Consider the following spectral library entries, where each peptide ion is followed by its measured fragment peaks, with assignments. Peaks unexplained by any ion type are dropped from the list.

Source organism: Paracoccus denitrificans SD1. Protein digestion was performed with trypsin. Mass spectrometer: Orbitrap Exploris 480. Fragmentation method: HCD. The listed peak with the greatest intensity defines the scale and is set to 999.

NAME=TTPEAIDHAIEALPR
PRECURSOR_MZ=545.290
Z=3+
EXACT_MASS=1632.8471
# MZ,INTENSITY,ion
171.113,65,internal TP-CO
175.107,729,a2
199.108,294,internal TP
203.103,482,b2
227.103,420,internal PE
255.145,176,y2-NH3
272.172,205,y2
298.140,349,internal PEA
385.255,88,y3
411.222,61,internal PEAI
437.214,47,internal AIDH
453.762,164,y8^2
456.291,319,y4
477.925,818,y13^3
511.276,82,y9^2
526.249,260,internal PEAID
585.336,696,y5
603.334,622,y11^2
658.850,205,y12-H2O^2
663.306,166,internal PEAIDH
667.854,491,y12^2
698.421,612,y6
716.381,999,y13^2
769.454,536,y7
906.511,273,y8
1021.538,370,y9
Confidence: 99%

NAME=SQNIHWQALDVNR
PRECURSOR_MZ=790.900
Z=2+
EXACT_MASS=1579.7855
# MZ,INTENSITY,ion
110.071,202,Imm-H
159.092,194,Imm-W
175.119,221,y1
216.098,539,b2
251.149,63,internal IH
289.161,71,y2
296.149,58,internal HW-CO
313.112,65,b3-NH3
324.146,93,internal HW
330.140,513,b3
388.230,379,y3
415.232,83,a4
443.225,221,b4
503.258,167,y4
552.289,188,a5
569.791,498,y9^2
580.284,422,b5
616.338,97,y5
626.328,75,y10^2
683.354,148,y11^2
687.378,309,y6
738.369,104,a6
766.360,167,b6
781.896,91,parent-H2O^2
782.390,273,parent-NH3^2
815.436,522,y7
894.424,106,b7
965.453,68,b8
1001.516,999,y8
1078.536,64,b9
1138.574,809,y9
1193.567,132,b10
1251.659,108,y10
Confidence: 99%

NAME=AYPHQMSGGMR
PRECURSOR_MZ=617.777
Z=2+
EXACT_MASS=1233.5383
# MZ,INTENSITY,ion
110.072,134,Imm-H
136.076,204,Imm-Y
175.119,233,y1
235.118,273,internal PH
452.199,543,y8^2
500.726,999,y9^2
638.269,196,y6
766.336,540,y7
903.391,273,y8
1000.440,242,y9
Confidence: 99%

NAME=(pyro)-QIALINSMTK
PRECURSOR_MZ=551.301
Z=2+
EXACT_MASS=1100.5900
# MZ,INTENSITY,ion
84.045,48,a1
84.081,46,Imm-K-NH3
86.097,999,Imm-L/I
104.053,56,Imm-M
129.102,92,y1-H2O
130.087,43,y1-NH3
147.113,78,y1
157.133,122,internal IA-CO
185.129,23,internal IA
197.128,99,a2
199.181,86,internal LI-CO
227.177,18,internal LI
228.134,24,internal IN
230.152,14,y2-H2O
248.161,80,y2
268.165,18,a3
296.160,116,b3
333.122,15,internal NSM
379.202,15,y3
381.248,84,a4
403.727,14,y7^2
409.244,74,b4
466.233,64,y4
563.248,19,y5-NH3
580.275,291,y5
676.338,17,y6-NH3
693.359,355,y6
806.446,79,y7
877.474,23,y8
Confidence: 99%

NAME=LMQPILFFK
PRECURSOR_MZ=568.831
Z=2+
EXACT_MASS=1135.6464
# MZ,INTENSITY,ion
84.045,230,Imm-Q-NH3
84.081,65,Imm-K-NH3
86.097,999,Imm-L/I
101.071,485,Imm-Q
104.053,149,Imm-M
120.081,313,Imm-F
129.102,99,y1-H2O
130.086,56,y1-NH3
147.113,159,y1
183.149,57,internal PI-CO
211.145,83,internal PI
217.137,556,a2
233.165,100,internal LF-CO
245.132,190,b2
260.106,115,internal MQ
261.160,68,internal LF
294.181,203,y2
324.228,152,internal PIL
373.190,43,b3
382.739,25,y6^2
441.250,201,y3
471.296,125,internal PILF
554.333,160,y4
618.369,21,internal PILFF
667.418,27,y5
764.471,488,y6
875.509,290,y7-NH3
892.526,72,y7
1023.566,23,y8
Confidence: 99%